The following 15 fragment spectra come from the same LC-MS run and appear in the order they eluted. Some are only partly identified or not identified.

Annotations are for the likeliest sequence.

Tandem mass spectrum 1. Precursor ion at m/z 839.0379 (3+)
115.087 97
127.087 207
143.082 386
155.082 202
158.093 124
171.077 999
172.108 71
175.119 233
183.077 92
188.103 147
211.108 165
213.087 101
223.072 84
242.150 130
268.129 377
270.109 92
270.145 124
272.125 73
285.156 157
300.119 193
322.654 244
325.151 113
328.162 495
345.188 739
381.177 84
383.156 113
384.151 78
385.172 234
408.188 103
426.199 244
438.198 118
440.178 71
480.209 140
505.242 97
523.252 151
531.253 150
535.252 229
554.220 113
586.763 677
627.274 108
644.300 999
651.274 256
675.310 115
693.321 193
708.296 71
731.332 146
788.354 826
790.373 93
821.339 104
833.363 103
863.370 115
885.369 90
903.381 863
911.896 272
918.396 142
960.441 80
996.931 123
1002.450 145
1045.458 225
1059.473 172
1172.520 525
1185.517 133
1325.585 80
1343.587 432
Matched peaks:
int. GP-CO 127.087
int. P(ox)G-CO 143.082
int. GP 155.082
y1-NH3 158.093
int. P(ox)G 171.077
y1 175.119
int. PP(ox) 211.108
int. PD 213.087
int. GPP(ox) 268.129
int. GPD 270.109
int. P(ox)GV 270.145
int. GVD 272.125
int. P(ox)GE 300.119
y6++ 322.654
int. GPP(ox)G 325.151
y3-NH3 328.162
y3 345.188
int. P(ox)GPP(ox) 381.177
int. P(ox)GPD 383.156
int. PDGN 384.151
int. P(ox)GVD 385.172
b5-H2O 408.188
b5 426.199
int. P(ox)GPP(ox)G 438.198
int. P(ox)GPDG 440.178
int. PP(ox)GPD 480.209
b6-H2O 505.242
b6 523.252
y5 531.253
int. PP(ox)GPP(ox)G 535.252
int. P(ox)GPDGN 554.220
y12++ 586.763
y6-NH3 627.274
y6 644.300
b8-H2O 675.310
b8 693.321
y7 731.332
y8 788.354
b9 790.373
parent-NH3+++ 833.363
y18++ 863.370
y9-H2O 885.369
y9 903.381
y19++ 911.896
b11 960.441
y21++ 996.931
y10 1002.450
y22++ 1045.458
y11 1059.473
b13 1172.520
b15-H2O 1325.585
b15 1343.587
Leading candidate: TGPP(ox)GPP(ox)GPP(ox)GPDGNP(ox)GVDGSP(ox)GEP(ox)GR, tentative, 55% or TGP(ox)PGPP(ox)GPP(ox)GPDGNP(ox)GVDGSP(ox)GEP(ox)GR, speculative, 20%
The fragments leave the site open.

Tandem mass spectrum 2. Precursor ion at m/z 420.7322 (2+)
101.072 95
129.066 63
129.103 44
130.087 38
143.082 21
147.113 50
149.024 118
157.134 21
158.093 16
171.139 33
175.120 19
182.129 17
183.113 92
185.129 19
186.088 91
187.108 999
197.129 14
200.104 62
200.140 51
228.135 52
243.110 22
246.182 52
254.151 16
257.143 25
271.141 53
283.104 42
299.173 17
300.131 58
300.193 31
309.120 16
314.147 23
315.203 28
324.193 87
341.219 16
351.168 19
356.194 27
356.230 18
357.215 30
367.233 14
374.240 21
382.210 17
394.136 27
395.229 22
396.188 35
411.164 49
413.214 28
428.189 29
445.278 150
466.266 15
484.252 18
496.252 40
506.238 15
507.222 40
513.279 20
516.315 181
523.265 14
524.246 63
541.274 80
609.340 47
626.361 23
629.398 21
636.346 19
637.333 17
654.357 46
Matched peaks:
a2 101.072
b2 129.066
a3 158.093
b3 186.088
y2 187.108
int. NI-CO 200.140
int. NI 228.135
int. QN 243.110
int. GQN 300.131
y3 300.193
b4 314.147
int. NII 341.219
int. QNI 356.194
b5-NH3 411.164
int. GQNI 413.214
b5 428.189
a6 513.279
b6-H2O 523.265
b6-NH3 524.246
b6 541.274
a7 626.361
b7-H2O 636.346
b7-NH3 637.333
b7 654.357
Leading candidate: GAGQNIIPA, firm, 99%
Bond coverage: 6 of 8

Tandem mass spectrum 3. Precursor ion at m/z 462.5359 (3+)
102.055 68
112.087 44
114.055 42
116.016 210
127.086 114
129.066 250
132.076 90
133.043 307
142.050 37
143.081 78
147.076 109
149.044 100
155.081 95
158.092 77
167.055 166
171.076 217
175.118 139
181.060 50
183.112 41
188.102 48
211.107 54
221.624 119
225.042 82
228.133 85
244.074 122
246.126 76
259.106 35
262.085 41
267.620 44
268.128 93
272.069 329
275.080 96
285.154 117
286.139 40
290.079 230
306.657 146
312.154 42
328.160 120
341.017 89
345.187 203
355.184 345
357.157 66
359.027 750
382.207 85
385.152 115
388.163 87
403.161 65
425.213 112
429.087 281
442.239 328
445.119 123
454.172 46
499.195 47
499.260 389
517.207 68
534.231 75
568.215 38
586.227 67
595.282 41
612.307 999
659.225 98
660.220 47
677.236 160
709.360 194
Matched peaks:
a1 102.055
Imm-R-NH3 112.087
int. GP-CO 127.086
Imm-C(cam) 133.043
int. P(ox)G-CO 143.081
int. GP 155.081
y1-NH3 158.092
int. P(ox)G 171.076
y1 175.118
int. PP(ox)-CO 183.112
int. PP(ox) 211.107
y4++ 221.624
int. IN 228.133
a2 262.085
int. PP(ox)G 268.128
b2-H2O 272.069
int. NC(cam) 275.080
b2 290.079
y6++ 306.657
y3-NH3 328.160
y3 345.187
y7++ 355.184
b3-H2O 385.152
int. C(cam)IN 388.163
b3 403.161
y4-NH3 425.213
y4 442.239
b4-H2O 499.195
y5 499.260
b4 517.207
y6-NH3 595.282
y6 612.307
b5-H2O 659.225
b5 677.236
y7 709.360
Leading candidate: EC(cam)INC(cam)PP(ox)GPP(ox)GR, fair, 75%

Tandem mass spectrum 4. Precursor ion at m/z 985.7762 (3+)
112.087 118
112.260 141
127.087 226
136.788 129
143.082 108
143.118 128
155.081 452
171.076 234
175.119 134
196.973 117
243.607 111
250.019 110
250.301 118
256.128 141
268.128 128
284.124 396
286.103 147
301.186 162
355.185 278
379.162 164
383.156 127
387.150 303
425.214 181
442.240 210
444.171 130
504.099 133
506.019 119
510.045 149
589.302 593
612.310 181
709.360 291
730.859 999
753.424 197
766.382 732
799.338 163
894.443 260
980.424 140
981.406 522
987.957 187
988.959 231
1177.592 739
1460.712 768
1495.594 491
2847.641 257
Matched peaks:
Imm-R-NH3 112.087
a2 127.087
int. P(ox)G-CO 143.082
b2 155.081
int. P(ox)G 171.076
y1 175.119
int. GPP(ox) 268.128
int. PGE 284.124
y7++ 355.185
int. P(ox)GTD 387.150
y4-NH3 425.214
y4 442.240
int. P(ox)GTDG 444.171
y12++ 589.302
y6 612.310
y7 709.360
y15++ 730.859
y8 766.382
y9 894.443
b11 981.406
y21++ 987.957
y12 1177.592
y15 1460.712
Leading candidate: GPQGPPGDAGM(ox)P(ox)GTDGAPGEP(ox)GIQGPP(ox)GPP(ox)GR, speculative, 20% or GPQGPP(ox)GDAGMP(ox)GTDGAPGEP(ox)GIQGPP(ox)GP(ox)PGR, speculative, 10%
The fragments leave the site open.

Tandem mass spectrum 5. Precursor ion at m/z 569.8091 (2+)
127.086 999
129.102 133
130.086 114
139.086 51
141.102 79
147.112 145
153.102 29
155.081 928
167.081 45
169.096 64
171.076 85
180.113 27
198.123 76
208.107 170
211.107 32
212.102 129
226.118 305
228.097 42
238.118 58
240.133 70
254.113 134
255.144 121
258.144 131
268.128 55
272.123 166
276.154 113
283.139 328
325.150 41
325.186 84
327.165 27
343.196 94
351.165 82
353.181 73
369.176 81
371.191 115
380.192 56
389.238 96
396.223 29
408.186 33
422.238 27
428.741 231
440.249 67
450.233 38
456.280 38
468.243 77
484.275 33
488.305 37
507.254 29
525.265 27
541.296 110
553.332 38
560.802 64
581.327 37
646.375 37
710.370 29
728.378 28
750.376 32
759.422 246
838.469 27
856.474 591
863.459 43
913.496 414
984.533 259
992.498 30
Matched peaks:
a2 127.086
y1-H2O 129.102
y1-NH3 130.086
int. PA-CO 141.102
y1 147.112
b2 155.081
int. PA 169.096
int. P(ox)G 171.076
a3 198.123
b3-H2O 208.107
int. PP(ox) 211.107
b3 226.118
int. P(ox)GT-H2O 254.113
a4 255.144
y2-H2O 258.144
int. GPP(ox) 268.128
int. P(ox)GT 272.123
y2 276.154
b4 283.139
int. GPP(ox)G 325.150
int. PP(ox)GT 369.176
int. P(ox)GTV 371.191
b5 380.192
y3 389.238
y8++ 428.741
int. PP(ox)GTV 468.243
int. P(ox)GTVI 484.275
y4 488.305
y11++ 541.296
parent-H2O++ 560.802
int. PP(ox)GTVI 581.327
y6 646.375
b9 750.376
y7 759.422
y8-H2O 838.469
y8 856.474
b10 863.459
y9 913.496
y10 984.533
b11 992.498
Leading candidate: GPAGPP(ox)GTVIEK, fair, 75%

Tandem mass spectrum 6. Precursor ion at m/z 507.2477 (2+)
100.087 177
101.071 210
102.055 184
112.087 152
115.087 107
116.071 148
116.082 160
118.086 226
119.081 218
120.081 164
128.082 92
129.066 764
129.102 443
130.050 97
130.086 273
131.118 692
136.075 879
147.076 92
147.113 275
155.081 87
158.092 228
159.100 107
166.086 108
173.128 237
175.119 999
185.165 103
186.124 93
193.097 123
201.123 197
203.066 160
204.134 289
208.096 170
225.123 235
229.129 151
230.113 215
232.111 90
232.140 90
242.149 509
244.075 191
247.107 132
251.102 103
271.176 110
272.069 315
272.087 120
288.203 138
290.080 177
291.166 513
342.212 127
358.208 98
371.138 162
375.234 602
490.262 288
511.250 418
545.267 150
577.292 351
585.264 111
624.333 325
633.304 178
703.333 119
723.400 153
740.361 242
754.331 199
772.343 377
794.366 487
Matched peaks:
a1 102.055
y1-H2O 129.102
y1-NH3 130.086
Imm-Y 136.075
y1 147.113
y2-H2O 186.124
y2 204.134
b2-H2O 272.069
b2 290.080
y3 291.166
b3-H2O 371.138
y5 511.250
y6 624.333
y7 723.400
Leading candidate: EC(cam)VLGYSGK at M+1, good, 90%
Bond coverage: 6 of 8
Protein: BMA-SRAP-1 (Bma-srap-1, A0A4E9FCR9)
Location: 899-907

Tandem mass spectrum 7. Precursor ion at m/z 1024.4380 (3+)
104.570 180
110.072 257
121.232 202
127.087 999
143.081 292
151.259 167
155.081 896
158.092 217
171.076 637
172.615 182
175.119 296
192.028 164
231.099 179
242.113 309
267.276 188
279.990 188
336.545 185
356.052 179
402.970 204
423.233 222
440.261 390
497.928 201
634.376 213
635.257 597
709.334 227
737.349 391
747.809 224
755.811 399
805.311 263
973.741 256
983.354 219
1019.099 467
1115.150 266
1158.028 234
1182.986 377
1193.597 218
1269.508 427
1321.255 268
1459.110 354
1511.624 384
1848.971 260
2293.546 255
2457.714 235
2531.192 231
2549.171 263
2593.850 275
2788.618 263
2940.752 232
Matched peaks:
Imm-H 110.072
a2 127.087
b2 155.081
y1-NH3 158.092
y1 175.119
int. GSP 242.113
y4-NH3 423.233
y4 440.261
y11++ 635.257
y6 737.349
y14++ 755.811
y11 1269.508
y29++ 1459.110
Leading candidate: GPP(ox)GPTGQP(ox)GSPGEQGQP(ox)GAP(ox)GSC(cam)DHC(cam)PPAR, speculative, 15% or GPPGPTGQP(ox)GSP(ox)GEQGQP(ox)GAP(ox)GSC(cam)DHC(cam)PPAR, speculative, 15%
The fragments leave the site open.

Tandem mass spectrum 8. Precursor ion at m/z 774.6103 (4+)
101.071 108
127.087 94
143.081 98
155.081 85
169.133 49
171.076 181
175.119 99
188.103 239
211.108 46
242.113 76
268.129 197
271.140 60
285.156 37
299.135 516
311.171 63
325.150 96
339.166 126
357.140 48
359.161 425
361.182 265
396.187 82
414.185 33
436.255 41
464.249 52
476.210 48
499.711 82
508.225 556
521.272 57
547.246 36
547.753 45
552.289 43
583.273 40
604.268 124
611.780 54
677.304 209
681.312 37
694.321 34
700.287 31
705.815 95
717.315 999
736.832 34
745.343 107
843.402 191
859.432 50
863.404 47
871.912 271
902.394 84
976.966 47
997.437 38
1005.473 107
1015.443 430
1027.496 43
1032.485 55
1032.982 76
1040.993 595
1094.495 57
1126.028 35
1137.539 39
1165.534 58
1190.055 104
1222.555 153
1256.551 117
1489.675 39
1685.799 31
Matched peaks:
a2 101.071
int. GP-CO 127.087
int. P(ox)G-CO 143.081
int. GP 155.081
int. P(ox)G 171.076
y1 175.119
int. PP(ox) 211.108
int. QP(ox) 242.113
int. GPP(ox) 268.129
int. P(ox)GQ 299.135
a4 311.171
int. GPP(ox)G 325.150
b4 339.166
int. P(ox)GAD 357.140
y7++ 359.161
y3 361.182
b5 396.187
y8-H2O++ 414.185
int. PP(ox)GPV 464.249
y4 476.210
y10-NH3++ 499.711
y10++ 508.225
int. PP(ox)GPVG 521.272
y5 547.246
b12++ 547.753
b6 552.289
b13++ 583.273
y6 604.268
b14++ 611.780
y14++ 677.304
y7-NH3 700.287
y15++ 705.815
y7 717.315
b17-NH3++ 736.832
b17++ 745.343
b19++ 843.402
b20-NH3++ 863.404
b20++ 871.912
y9 902.394
b22++ 976.966
y10-H2O 997.437
b23++ 1005.473
y10 1015.443
b24-NH3++ 1032.485
b24-NH3++ iso1 1032.982
b24++ 1040.993
b12 1094.495
b26++ 1126.028
a13 1137.539
b13 1165.534
b27++ 1190.055
b14 1222.555
y13 1256.551
b17 1489.675
b19 1685.799
Leading candidate: AGPP(ox)GRP(ox)GNSGNAGPP(ox)GPVGPP(ox)GAP(ox)GQP(ox)GADGER, tentative, 40% or AGP(ox)PGRP(ox)GNSGNAGPP(ox)GPVGPP(ox)GAP(ox)GQP(ox)GADGER, speculative, 30%
The fragments leave the site open.

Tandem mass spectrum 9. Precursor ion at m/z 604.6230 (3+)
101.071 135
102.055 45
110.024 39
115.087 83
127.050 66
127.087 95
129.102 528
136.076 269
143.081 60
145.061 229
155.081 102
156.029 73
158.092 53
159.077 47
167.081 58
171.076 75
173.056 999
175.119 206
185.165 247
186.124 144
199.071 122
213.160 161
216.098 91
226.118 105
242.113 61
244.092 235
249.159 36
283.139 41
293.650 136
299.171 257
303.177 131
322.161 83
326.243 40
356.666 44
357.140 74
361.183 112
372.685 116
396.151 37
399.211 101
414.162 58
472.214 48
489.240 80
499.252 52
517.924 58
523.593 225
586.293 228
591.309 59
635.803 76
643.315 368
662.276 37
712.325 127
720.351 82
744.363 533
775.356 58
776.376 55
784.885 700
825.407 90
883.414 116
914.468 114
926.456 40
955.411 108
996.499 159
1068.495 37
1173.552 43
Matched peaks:
Imm-Q 101.071
Imm-E 102.055
int. PG-CO 127.087
int. P(ox)G-CO 143.081
a2 145.061
int. PG 155.081
y1-NH3 158.092
int. TG 159.077
int. P(ox)G 171.076
b2 173.056
y1 175.119
int. GK 186.124
a3 216.098
int. PQ 226.118
int. GAP(ox) 242.113
b3 244.092
int. GPQ 283.139
y5++ 293.650
int. P(ox)GK 299.171
y6++ 322.161
b4 357.140
y3 361.183
y7++ 372.685
b5-H2O 396.151
b5 414.162
y4-NH3 472.214
y4 489.240
y16+++ 523.593
y5 586.293
y13++ 635.803
y6 643.315
y7 744.363
y16-NH3++ 776.376
y16++ 784.885
y9 914.468
b11 955.411
b12 1068.495
y12 1173.552
Leading candidate: DGAP(ox)GKPGSDGITGPQGER, good, 90%
Bond coverage: 14 of 18

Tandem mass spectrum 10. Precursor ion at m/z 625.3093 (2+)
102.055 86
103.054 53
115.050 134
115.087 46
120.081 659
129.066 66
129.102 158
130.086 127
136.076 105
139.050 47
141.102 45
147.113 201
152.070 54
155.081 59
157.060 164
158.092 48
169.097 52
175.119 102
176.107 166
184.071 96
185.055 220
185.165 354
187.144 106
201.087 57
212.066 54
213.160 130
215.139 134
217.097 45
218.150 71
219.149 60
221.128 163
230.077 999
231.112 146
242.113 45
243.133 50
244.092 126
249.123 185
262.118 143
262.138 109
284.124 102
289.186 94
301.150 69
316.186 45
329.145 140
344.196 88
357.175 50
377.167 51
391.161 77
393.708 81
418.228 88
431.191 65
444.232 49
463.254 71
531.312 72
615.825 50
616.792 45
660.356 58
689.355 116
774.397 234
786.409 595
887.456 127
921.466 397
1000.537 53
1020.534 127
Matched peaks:
Imm-E 102.055
Imm-F 120.081
y1-H2O 129.102
y1-NH3 130.086
y1 147.113
b2-H2O 212.066
y2 218.150
b2 230.077
y3 289.186
a3 301.150
b3 329.145
int. NEL 357.175
int. FNE 391.161
y4 418.228
y5 531.312
parent-NH3++ 616.792
y6 660.356
y7 774.397
y8 921.466
y9 1020.534
Leading candidate: NN(deam)VFNELEAAK, fair, 65% or N(deam)NVFNELEAAK, speculative, 35%
The fragments leave the site open.

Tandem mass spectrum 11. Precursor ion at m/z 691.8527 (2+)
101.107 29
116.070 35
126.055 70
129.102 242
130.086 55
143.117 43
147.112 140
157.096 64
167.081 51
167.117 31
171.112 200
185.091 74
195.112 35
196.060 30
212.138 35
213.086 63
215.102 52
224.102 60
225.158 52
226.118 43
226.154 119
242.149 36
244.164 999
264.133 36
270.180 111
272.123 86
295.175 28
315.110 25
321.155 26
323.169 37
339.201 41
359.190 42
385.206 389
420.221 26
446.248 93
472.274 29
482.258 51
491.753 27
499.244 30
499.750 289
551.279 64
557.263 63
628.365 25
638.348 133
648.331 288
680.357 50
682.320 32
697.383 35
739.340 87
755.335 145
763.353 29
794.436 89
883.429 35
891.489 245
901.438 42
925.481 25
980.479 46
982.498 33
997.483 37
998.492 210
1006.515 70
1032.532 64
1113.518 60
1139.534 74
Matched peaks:
Imm-K 101.107
y1-H2O 129.102
y1-NH3 130.086
a2 143.117
y1 147.112
int. GV 157.096
b2 171.112
int. DP-CO 185.091
int. DP 213.086
int. VD 215.102
y2-H2O 226.154
y2 244.164
b3 270.180
int. GVD 272.123
y3 359.190
b4 385.206
y4 472.274
b5 482.258
y9++ 499.750
y10++ 557.263
y6 628.365
b7 755.335
y8-H2O 883.429
y8 901.438
y9-H2O 980.479
y9 998.492
y10 1113.518
b11 1139.534
Leading candidate: LGVDPP(ox)C(cam)GVLDPK, fair, 75%

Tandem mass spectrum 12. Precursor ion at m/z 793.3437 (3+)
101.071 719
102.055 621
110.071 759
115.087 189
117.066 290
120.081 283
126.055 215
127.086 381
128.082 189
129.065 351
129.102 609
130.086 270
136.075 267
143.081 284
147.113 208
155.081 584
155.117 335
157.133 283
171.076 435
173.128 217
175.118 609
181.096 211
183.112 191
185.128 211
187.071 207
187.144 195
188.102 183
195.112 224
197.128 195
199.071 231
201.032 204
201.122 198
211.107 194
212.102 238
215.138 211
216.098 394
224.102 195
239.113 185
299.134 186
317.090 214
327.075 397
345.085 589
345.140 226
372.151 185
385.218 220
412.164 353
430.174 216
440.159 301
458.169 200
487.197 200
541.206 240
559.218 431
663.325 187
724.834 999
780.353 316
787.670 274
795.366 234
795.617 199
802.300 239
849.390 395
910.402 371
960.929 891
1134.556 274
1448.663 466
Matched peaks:
Imm-Q 101.071
Imm-E 102.055
Imm-H 110.071
Imm-F 120.081
int. PG-CO 127.086
y1-H2O 129.102
y1-NH3 130.086
y1 147.113
int. PG 155.081
int. AI-CO 157.133
int. SI-CO 173.128
int. SI-H2O 183.112
int. AI 185.128
int. GE 187.071
int. IT-CO 187.144
int. TN-CO 188.102
int. IT-H2O 197.128
b2 201.032
int. SI 201.122
int. IT 215.138
int. TN 216.098
int. HT 239.113
a4 317.090
b4-H2O 327.075
b4 345.085
int. TNE 345.140
int. NEQ 372.151
y3 385.218
a5 430.174
b5-H2O 440.159
b5 458.169
int. PGC(cam)TA 487.197
b6-H2O 541.206
b6 559.218
y5 663.325
y13++ 724.834
y14-NH3++ 780.353
parent-NH3+++ 787.670
b8 802.300
y7 849.390
y16++ 910.402
y17++ 960.929
y10 1134.556
y13 1448.663
Leading candidate: C(pyrocam)GGSITNEQPGC(cam)TAIGEMFHTK, fair, 70%

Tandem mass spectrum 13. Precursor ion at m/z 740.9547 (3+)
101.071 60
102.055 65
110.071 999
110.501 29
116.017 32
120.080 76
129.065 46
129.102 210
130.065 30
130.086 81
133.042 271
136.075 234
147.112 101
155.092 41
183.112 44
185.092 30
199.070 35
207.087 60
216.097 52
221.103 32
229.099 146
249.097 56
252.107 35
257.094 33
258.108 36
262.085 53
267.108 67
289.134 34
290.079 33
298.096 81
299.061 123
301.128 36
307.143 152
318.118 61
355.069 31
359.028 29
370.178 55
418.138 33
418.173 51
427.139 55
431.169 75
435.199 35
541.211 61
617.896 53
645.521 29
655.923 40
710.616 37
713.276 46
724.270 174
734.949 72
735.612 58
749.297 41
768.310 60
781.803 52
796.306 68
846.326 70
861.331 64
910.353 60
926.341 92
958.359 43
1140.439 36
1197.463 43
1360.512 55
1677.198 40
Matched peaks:
Imm-Q 101.071
Imm-E 102.055
Imm-H 110.071
a1 116.017
y1-H2O 129.102
y1-NH3 130.086
Imm-C(cam) 133.042
Imm-Y 136.075
y1 147.112
int. NT 216.097
a2 229.099
int. EH-H2O 249.097
int. HN 252.107
b2 257.094
int. EQ 258.108
int. C(cam)E-CO 262.085
int. EH 267.108
y2-H2O 289.134
int. C(cam)E 290.079
int. HC(cam) 298.096
int. YH 301.128
y2 307.143
b3 370.178
int. C(cam)EQ 418.138
y3-NH3 418.173
int. C(cam)EH 427.139
y6++ 431.169
y3 435.199
y8++ 541.211
y14+++ 617.896
y11++ 713.276
y5 724.270
parent-H2O+++ 734.949
b12++ 749.297
a6 768.310
y12++ 781.803
b6 796.306
y13++ 846.326
y6 861.331
b7 910.353
y14++ 926.341
b9 1140.439
b10 1197.463
b11 1360.512
Leading candidate: C(pyrocam)LLC(cam)EHNTEGYHC(cam)EQC(cam)K, fair, 75%

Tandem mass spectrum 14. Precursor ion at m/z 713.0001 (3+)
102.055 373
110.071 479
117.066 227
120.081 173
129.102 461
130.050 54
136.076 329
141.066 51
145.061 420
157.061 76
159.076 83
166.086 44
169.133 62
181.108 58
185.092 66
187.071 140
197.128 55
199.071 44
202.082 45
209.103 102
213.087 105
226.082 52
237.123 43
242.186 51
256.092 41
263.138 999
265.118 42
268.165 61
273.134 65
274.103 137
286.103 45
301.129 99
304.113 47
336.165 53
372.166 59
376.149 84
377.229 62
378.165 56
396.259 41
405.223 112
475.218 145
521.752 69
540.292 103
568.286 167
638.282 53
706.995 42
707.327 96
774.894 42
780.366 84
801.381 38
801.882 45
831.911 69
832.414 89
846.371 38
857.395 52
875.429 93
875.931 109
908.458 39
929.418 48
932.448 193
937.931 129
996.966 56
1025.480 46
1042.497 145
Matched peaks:
Imm-E 102.055
Imm-H 110.071
a2 117.066
Imm-F 120.081
Imm-Y 136.076
b2 145.061
int. GE-CO 159.076
y1 166.086
int. PV-CO 169.133
int. AH-CO 181.108
int. PD-CO 185.092
int. GE 187.071
int. PV 197.128
int. NS 202.082
int. AH 209.103
int. PD 213.087
int. TY-CO 237.123
int. LK 242.186
b3-H2O 256.092
y2 263.138
int. TY 265.118
int. PVA 268.165
int. HY-CO 273.134
b3 274.103
int. SDT-H2O 286.103
int. HY 301.129
int. SDT 304.113
int. AHY 372.166
int. YPD 376.149
y3 378.165
int. KPVA 396.259
int. PVAH 405.223
y4 475.218
y9++ 521.752
int. PVAHY 568.286
y5 638.282
parent-H2O+++ 706.995
parent-NH3+++ 707.327
y14++ 831.911
y14++ iso1 832.414
y7 846.371
y15++ 875.429
y15++ iso1 875.931
b17-NH3++ 929.418
y16++ 932.448
b17++ 937.931
y17++ 996.966
y18++ 1025.480
y9 1042.497
Leading candidate: SGENSDTYLKPVAHYPDPF, firm, 99%
Bond coverage: 12 of 18
Protein: glutamine synthetase (Bm13752, A0A4E9F1V3)
Location: 73-91

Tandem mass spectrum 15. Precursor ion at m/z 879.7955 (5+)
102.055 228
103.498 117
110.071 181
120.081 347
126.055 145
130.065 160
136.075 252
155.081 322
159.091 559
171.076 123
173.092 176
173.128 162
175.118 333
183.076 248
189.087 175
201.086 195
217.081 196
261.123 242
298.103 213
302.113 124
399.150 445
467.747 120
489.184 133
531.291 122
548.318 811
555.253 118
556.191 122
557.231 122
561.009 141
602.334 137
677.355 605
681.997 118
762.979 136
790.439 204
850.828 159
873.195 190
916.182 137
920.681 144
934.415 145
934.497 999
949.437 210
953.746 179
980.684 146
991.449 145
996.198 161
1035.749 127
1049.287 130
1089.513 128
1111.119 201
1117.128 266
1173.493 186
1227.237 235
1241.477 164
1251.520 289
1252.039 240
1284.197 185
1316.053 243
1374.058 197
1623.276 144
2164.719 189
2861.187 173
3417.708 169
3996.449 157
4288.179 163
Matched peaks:
a1 102.055
Imm-H 110.071
Imm-F 120.081
Imm-Y 136.075
Imm-W 159.091
a2 173.092
y1 175.118
b2-H2O 183.076
int. DT-CO 189.087
b2 201.086
int. DT 217.081
int. PY 261.123
b3-H2O 298.103
int. WD 302.113
b4-H2O 399.150
y8++ 467.747
y4-NH3 531.291
y4 548.318
y5 677.355
y6 790.439
y8 934.497
b32+++ 1173.493
y29-H2O++ 1623.276
Leading candidate: EADTWDPDDSLSATHSDRN(deam)GRFEVSGQEDEIGSIEPYLR, tentative, 55%

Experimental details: The sample analysed here came from Brugia malayi. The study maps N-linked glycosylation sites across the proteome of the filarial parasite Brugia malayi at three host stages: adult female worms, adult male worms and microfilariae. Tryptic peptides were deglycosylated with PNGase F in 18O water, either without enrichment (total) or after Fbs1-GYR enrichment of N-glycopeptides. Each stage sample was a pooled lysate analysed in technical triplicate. The sample: material: whole worms; time: adult male; treatment: PNGase F deglycosylation in 18O water; extract: total tryptic peptides (no enrichment). Digestion was done with trypsin. Instrument for these spectra: Q Exactive.